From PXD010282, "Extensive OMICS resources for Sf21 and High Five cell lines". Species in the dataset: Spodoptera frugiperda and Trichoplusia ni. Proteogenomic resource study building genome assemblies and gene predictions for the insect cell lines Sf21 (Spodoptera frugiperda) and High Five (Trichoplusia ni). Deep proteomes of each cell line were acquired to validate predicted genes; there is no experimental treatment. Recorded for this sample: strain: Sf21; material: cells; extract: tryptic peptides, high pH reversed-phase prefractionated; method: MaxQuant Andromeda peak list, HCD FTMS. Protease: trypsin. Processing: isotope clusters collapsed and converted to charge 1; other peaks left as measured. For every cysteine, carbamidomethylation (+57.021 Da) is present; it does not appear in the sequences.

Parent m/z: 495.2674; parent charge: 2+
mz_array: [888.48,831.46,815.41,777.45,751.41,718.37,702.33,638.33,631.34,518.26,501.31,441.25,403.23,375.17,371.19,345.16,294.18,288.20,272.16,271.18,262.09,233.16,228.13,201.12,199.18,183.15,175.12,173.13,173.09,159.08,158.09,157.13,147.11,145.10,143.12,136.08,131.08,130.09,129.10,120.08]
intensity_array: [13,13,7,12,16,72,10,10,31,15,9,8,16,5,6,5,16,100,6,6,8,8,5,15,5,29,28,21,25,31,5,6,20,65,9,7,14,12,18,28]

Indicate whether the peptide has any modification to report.
None.

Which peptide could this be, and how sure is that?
{"TGLSLDDLR": "high"}

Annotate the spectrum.
- 131.08: a2
- 158.09: y1-NH3
- 159.08: b2
- 173.13: internal LS-CO
- 175.12: y1
- 201.12: internal LS
- 271.18: y2-NH3
- 272.16: b3
- 288.20: y2
- 403.23: y3
- 518.26: y4
- 631.34: y5
- 702.33: b7
- 718.37: y6
- 815.41: b8
- 831.46: y7
- 888.48: y8

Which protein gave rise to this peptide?
Septin-7 isoform X1 (LOC118274980, A0A9R0EYD4, Spodoptera frugiperda), residues 672 to 680 (other genes whose proteins hold it: 2).